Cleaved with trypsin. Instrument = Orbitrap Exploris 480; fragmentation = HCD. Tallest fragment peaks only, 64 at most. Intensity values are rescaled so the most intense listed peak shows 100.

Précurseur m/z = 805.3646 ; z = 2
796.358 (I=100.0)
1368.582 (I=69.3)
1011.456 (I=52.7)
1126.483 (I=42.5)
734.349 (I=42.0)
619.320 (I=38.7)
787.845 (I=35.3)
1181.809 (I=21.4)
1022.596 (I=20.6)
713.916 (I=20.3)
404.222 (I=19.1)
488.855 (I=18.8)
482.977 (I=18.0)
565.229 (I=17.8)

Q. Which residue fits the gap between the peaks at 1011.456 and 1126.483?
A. The difference is 115.027, which corresponds to aspartate (D), residue mass 115.027.

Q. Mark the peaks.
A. 619.320 -> y5, 734.349 -> y6, 796.358 -> prec-H2O(2+), 1011.456 -> y8, 1126.483 -> y9, 1368.582 -> y11

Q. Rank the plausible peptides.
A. QLNQDNYDSQQTR [99%]

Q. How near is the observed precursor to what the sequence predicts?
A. Compared with the calculated m/z (805.3637), the error amounts to +1.1 ppm.